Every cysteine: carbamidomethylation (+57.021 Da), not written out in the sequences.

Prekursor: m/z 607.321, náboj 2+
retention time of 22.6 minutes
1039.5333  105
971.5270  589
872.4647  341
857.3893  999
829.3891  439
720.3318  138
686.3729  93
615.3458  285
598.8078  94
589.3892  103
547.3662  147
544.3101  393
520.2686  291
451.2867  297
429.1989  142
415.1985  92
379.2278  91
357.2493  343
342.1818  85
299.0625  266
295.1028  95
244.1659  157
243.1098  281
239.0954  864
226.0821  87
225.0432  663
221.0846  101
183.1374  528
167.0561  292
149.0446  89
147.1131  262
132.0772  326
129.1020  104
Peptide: NQVELNHPIK plus a sodium ion in place of a proton (+21.982 Da), site not determined
Certainty: 0.90
Marked peaks: 129.1020 is y1-H2O, 147.1131 is y1, 226.0821 is b2-NH3, 243.1098 is b2, 342.1818 is b3, 357.2493 is y3, 429.1989 is b7(2+), 598.8078 is p-NH3(2+), 720.3318 is b6, 857.3893 is b7, 872.4647 is y7, 971.5270 is y8

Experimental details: Organism(s): Brucella abortus. Experimental condition: strain: 104-M; material: cells. Proteolysis was carried out with trypsin. Mass spectrometer used: Q Exactive.